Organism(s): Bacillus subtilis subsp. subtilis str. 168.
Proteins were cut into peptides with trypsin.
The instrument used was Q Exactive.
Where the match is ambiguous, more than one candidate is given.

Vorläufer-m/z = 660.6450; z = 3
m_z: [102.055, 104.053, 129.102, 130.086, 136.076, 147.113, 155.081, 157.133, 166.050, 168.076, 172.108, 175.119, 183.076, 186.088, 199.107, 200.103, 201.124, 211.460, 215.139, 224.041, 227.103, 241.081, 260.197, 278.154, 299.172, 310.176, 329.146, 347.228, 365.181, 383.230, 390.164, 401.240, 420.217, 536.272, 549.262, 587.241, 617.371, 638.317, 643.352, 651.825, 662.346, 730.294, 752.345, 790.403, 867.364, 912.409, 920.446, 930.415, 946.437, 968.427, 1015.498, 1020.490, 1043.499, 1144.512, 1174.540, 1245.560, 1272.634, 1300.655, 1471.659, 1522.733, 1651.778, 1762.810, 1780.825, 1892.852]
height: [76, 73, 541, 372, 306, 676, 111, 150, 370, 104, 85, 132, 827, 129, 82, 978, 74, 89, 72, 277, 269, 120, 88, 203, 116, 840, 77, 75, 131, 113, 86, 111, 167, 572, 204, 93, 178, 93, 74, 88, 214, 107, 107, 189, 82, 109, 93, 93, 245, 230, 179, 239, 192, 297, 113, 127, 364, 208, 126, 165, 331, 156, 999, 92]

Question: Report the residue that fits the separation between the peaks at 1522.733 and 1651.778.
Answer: The interval measures 129.045 and matches glutamate (E), residue mass 129.043.

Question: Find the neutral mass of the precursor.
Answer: 1978.913 Da, i.e. (m/z − 1.00728) × 3.

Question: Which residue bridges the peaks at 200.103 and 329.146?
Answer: Delta = 129.043; match: glutamate (E) (residue mass 129.043).

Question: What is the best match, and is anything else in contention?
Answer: AQEEADRVLTDDTPEYK 0.99

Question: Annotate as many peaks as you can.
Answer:
- 102.055: imm. E
- 129.102: y_1-H2O
- 130.086: y_1-NH3
- 136.076: imm. Y
- 147.113: y_1
- 172.108: a_2
- 183.076: b_2-NH3
- 199.107: TP internal
- 200.103: b_2
- 215.139: LT internal
- 227.103: PE internal
- 310.176: y_2
- 329.146: b_3
- 390.164: PEY internal
- 536.272: y_4
- 752.345: y_6
- 946.437: y_16-NH3++
- 968.427: y_8
- 1522.733: y_13
- 1651.778: y_14
- 1762.810: y_15-H2O
- 1780.825: y_15

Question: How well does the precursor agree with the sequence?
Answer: The error is +0.6 ppm relative to the theoretical m/z of 660.6446.